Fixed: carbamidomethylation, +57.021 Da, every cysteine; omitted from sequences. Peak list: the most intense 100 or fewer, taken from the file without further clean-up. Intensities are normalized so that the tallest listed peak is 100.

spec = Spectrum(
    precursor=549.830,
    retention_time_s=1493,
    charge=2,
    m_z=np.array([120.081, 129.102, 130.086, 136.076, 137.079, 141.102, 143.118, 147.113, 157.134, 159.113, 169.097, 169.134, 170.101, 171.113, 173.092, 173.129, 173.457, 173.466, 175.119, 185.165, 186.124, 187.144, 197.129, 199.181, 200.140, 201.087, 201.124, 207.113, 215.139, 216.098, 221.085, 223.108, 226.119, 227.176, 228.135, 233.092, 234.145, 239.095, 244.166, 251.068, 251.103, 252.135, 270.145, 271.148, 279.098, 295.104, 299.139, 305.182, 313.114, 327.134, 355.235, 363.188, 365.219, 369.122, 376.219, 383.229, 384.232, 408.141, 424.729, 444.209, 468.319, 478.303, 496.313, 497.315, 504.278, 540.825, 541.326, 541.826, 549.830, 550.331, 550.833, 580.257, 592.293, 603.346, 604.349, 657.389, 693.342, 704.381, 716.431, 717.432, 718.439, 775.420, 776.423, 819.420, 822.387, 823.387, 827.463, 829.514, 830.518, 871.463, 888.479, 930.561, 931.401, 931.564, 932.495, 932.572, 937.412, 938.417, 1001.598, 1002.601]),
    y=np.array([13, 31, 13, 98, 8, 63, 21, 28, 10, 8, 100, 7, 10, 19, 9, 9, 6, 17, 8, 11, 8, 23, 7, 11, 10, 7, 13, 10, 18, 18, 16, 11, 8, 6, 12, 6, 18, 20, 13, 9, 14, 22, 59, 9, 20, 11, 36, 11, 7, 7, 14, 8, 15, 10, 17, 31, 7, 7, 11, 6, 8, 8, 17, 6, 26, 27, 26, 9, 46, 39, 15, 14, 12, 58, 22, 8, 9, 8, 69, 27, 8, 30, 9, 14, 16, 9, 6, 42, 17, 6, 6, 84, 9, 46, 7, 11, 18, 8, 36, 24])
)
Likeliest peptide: PATLLVQAASK
Match confidence: strong
Next best: PATILVQAASK, very weak
Theoretical neutral mass: 1097.6445 Da; Share of listed intensity explained: 63%; Observed mass: 1097.645 Da
Peaks accounted for for the leading candidate:
* 147.113 = y1 +K
* 234.145 = y2 +S
* 305.182 = y3 +A
* 376.219 = y4 +A
* 504.278 = y5 +Q
* 603.346 = y6 +V
* 716.431 = y7 +L
* 829.514 = y8 +L
* 930.561 = y9 +T
* 1001.598 = y10 +A
* 169.097 = b2 +PA
* 270.145 = b3 +T
* 383.229 = b4 +L
* 496.313 = b5 +L
* 129.102 = y1-18
* 130.086 = y1-17
* 252.135 = b3-18
* 365.219 = b4-18
* 478.303 = b5-18
* 141.102 = a2
* 355.235 = a4
* 468.319 = a5
* 540.825 = precursor-18^2
* 549.830 = precursor^2
* 173.092 = AT internal
* 187.144 = TL-28 internal
* 197.129 = TL-18 internal
* 199.181 = LL-28 internal
* 200.140 = VQ-28 internal
* 215.139 = TL internal
* 227.176 = LL internal
* 228.135 = VQ internal
* 170.101 = b2 isotope
* 271.148 = b3 isotope
* 384.232 = b4 isotope
* 497.315 = b5 isotope
* 541.326 = precursor-18^2 isotope
* 541.826 = precursor-18^2 2nd isotope
* 550.331 = precursor^2 isotope
* 550.833 = precursor^2 2nd isotope
* 604.349 = y6 isotope
* 717.432 = y7 isotope
* 718.439 = y7 2nd isotope
* 830.518 = y8 isotope
* 931.564 = y9 isotope
* 932.572 = y9 2nd isotope
* 1002.601 = y10 isotope

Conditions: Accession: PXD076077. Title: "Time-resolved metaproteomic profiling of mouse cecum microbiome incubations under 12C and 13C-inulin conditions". Digestion: trypsin. Instrument used: Orbitrap Fusion. Fragmentation used: HCD.